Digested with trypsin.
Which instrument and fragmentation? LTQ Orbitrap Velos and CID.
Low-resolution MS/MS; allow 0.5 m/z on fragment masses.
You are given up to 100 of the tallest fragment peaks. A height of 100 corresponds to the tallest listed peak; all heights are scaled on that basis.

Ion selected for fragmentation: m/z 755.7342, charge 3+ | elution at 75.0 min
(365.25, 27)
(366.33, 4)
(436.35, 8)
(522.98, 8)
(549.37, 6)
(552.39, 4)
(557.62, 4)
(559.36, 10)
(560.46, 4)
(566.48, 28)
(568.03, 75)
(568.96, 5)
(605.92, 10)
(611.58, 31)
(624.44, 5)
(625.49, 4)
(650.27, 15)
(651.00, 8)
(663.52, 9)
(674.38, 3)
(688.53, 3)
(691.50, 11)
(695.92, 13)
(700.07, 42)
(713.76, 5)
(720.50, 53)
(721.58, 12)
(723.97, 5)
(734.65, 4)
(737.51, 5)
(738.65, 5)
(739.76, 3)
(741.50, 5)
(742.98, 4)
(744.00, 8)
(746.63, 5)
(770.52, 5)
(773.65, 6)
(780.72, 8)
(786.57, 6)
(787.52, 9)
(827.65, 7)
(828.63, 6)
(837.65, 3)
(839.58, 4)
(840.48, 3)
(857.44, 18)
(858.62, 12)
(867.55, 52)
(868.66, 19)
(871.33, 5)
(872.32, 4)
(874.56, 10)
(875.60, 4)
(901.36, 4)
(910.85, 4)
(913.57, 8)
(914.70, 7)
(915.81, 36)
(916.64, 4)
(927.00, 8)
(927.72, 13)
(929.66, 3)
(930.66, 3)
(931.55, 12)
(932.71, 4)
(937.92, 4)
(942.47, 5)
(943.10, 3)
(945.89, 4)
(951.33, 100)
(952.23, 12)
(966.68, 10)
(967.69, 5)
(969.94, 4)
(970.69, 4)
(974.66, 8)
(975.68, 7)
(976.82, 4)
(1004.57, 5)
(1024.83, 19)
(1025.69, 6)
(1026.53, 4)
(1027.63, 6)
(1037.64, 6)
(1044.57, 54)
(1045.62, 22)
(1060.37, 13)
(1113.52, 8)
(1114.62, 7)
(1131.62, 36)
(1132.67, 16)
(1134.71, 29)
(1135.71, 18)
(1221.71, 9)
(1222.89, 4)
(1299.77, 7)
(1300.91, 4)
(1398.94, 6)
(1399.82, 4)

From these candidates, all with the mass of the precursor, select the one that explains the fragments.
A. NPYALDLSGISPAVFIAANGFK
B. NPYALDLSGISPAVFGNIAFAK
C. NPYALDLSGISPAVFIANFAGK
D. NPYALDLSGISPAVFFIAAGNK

Answer B: NPYALDLSGISPAVFGNIAFAK.

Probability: 99%
Ions assigned: y3 at 365.25, y3 isotope at 366.33, y4 at 436.35, y5 at 549.37, b5 at 559.36, b5 isotope at 560.46, b11^2+ at 566.48, y11^2+ at 568.03, b12-H2O^2+ at 605.92, y12^2+ at 611.58, b13^2+ at 650.27, y6 at 663.52, b6 at 674.38, b14^2+ at 700.07, y7 at 720.50, y7 isotope at 721.58, b7 or y16-H2O^2+ at 787.52, b8-NH3 at 857.44, b8-NH3 isotope at 858.62, y8 at 867.55, y8 isotope at 868.66, b8 at 874.56, b8 isotope at 875.60, b18^2+ at 915.81, b9 at 931.55, b9 isotope at 932.71, b19^2+ at 951.33, y9 at 966.68, y9 isotope at 967.69, b20^2+ at 1024.83, y10 at 1037.64, b10 at 1044.57, b10 isotope at 1045.62, b21^2+ at 1060.37, b11 at 1131.62, b11 isotope at 1132.67, y11 at 1134.71, y11 isotope at 1135.71, y12 at 1221.71, y12 isotope at 1222.89, b13 at 1299.77, b13 isotope at 1300.91, b14 at 1398.94, b14 isotope at 1399.82